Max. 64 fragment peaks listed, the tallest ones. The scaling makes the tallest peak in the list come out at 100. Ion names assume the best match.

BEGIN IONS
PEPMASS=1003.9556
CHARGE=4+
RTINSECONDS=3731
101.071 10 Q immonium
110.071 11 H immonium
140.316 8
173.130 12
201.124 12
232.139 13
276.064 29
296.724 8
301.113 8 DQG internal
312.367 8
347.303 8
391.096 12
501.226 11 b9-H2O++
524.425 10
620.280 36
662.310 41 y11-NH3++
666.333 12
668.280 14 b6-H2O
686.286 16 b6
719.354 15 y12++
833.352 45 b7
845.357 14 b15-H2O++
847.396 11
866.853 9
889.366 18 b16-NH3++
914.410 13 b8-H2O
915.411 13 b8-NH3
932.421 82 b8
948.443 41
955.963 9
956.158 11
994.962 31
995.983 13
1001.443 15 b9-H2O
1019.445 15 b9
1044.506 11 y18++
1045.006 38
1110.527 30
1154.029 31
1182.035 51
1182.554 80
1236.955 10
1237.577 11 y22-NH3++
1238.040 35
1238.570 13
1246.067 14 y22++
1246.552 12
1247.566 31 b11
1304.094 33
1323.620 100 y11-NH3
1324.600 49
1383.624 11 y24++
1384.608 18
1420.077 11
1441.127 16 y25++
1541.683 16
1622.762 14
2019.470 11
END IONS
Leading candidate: EAFHSNFVSLDC[+57.0215]DQGSMVTQHGKPMFTQ[+0.9840]VC[+57.0215]VEGRL
Probability: 35%
Other possibilities: EAFHSNFVSLDC[+57.0215]DQ[+0.9840]GSMVTQHGKPMFTQVC[+57.0215]VEGRL (10%); EAFHSNFVSLDC[+57.0215]DQGSMVTQ[+0.9840]HGKPMFTQVC[+57.0215]VEGRL (5%)
Neutral mass: 4011.793 Da

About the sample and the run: Organism(s): Homo sapiens. Sample conditions: extract: diGly (K-epsilon-GG) ubiquitin remnant enrichment; method: triplex SILAC (light/medium/heavy), basic reversed-phase fractionation, Q Exactive; silac mix: light DMSO, medium lenalidomide 1 uM, heavy lenalidomide 10 uM; fraction: 5. Fragmentation mode: HCD.